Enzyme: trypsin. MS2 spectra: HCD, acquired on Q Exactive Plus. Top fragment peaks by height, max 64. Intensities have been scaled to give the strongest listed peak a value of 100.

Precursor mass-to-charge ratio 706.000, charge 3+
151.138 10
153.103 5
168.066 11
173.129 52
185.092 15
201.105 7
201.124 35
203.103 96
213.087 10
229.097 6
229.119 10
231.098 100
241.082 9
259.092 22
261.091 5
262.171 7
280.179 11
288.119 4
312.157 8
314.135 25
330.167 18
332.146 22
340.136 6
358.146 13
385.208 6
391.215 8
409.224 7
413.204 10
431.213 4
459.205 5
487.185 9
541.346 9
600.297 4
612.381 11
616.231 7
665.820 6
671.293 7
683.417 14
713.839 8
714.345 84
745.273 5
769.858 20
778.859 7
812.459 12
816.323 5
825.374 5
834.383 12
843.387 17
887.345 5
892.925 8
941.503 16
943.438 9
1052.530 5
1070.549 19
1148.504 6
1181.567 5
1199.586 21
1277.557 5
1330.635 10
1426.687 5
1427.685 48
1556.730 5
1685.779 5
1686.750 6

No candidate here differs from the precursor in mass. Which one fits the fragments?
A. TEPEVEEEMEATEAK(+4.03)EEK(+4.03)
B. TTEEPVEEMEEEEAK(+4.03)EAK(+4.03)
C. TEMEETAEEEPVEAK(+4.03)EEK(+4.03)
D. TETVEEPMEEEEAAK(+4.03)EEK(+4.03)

Candidate D: TETVEEPMEEEEAAK(+4.03)EEK(+4.03).

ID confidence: 0.99
Fragment annotation: 231.098 [b2]; 203.103 [a2]; 714.345 [y12++]; 173.129 [int(TV-CO)]; 1427.685 [y12]; 201.124 [int(TV)]; 314.135 [b3-H2O]; 332.146 [b3]; 259.092 [int(EE)]; 1199.586 [y10]; 769.858 [y13-H2O++]; 1070.549 [y9]; 330.167 [int(ETV)]; 843.387 [y14++]; 941.503 [y8]; 683.417 [y6]; 358.146 [int(EPM)]; 812.459 [y7]; 834.383 [y14-H2O++]; 612.381 [y5]; 280.179 [y2]; 229.119 [int(VE)]; 413.204 [b4-H2O]; 151.138 [y1]; 1330.635 [y11]; 213.087 [b2-H2O]; 541.346 [y4]; 943.438 [y16++]; 487.185 [int(EEPM)]; 241.082 [int(EE-H2O)]; 391.215 [y3-H2O]; 312.157 [int(ETV-H2O)]; 892.925 [y15++]; 778.859 [y13++]; 409.224 [y3]; 262.171 [y2-H2O]; 616.231 [int(PMEEE)]; 671.293 [b6-H2O]; 665.820 [y11++]; 745.273 [int(PMEEEE)]; 1052.530 [y9-H2O]; 1685.779 [y14]; 1556.730 [y13]; 261.091 [int(ME)]; 1181.567 [y10-H2O]; 600.297 [y10++]; 431.213 [b4]